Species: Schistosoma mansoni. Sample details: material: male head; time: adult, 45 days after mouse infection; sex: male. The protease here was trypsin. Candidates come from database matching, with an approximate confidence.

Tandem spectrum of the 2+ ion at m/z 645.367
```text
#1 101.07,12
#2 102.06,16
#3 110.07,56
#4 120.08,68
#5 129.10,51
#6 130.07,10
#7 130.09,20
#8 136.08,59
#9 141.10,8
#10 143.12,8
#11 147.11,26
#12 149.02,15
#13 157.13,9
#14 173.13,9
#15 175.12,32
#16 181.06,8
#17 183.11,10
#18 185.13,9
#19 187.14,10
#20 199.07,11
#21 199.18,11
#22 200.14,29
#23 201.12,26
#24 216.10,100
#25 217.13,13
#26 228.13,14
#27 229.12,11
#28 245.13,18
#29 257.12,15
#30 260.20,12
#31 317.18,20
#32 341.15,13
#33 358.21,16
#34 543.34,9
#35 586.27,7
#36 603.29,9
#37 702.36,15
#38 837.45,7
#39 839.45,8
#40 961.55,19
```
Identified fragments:
- y1 +K, 147.11
- y2 +I, 260.20
- y8, 961.55
- b2 +TN, 216.10
- y1-H2O, 129.10
- y1-NH3, 130.09
- b2-NH3, 199.07
- IPF internal, 358.21
- PFLMNV internal, 702.36
- immonium F, 120.08
Sequence: TNIPFLMNVIK, good, 90%
Mods: none | Calculated mass: 1288.7213 Da | Matched intensity: 41% | Measured neutral mass: 1288.719 Da | Stretches of unproven order: T1-N2, P4-V9